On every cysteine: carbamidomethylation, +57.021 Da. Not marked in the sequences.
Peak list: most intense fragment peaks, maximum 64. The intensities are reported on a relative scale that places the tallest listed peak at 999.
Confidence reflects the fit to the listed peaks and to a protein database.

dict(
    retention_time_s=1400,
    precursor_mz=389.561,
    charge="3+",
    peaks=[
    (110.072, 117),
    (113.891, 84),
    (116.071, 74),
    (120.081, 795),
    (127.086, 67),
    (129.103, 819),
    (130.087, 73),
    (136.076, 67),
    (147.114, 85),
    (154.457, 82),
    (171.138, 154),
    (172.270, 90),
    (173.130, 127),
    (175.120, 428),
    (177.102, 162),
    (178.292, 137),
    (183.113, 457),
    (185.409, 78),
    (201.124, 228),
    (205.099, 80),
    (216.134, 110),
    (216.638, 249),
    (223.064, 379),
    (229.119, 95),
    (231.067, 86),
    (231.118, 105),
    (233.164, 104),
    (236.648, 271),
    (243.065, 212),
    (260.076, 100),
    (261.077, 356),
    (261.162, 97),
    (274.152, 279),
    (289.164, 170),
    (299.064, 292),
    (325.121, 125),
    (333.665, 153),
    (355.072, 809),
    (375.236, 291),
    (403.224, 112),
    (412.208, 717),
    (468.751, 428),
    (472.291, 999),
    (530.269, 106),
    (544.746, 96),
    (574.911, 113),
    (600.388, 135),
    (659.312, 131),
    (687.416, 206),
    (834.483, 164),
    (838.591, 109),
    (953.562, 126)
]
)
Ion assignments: 120.081 F immonium, 175.120 y1, 236.648 y4(2+), 375.236 y3, 472.291 y4, 600.388 y5, 687.416 y6, 834.483 y7
Best match: KGFFSKPSLR [99%]
Molecular formula: C55H87N15O13
Monoisotopic mass: 1165.6608 Da
Backbone bonds with an ion: 6 of 9
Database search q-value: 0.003
From protein: Vacuolar protein sorting-associated protein 52 homolog (VPS52, Q8N1B4)
Order not shown by the fragments: K1-F3, S8-L9

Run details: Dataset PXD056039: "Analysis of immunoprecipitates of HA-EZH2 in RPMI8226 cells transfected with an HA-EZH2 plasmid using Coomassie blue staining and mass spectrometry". Sample: Homo sapiens. The protease used was trypsin. Spectra were acquired by HCD fragmentation; the instrument was LTQ Orbitrap.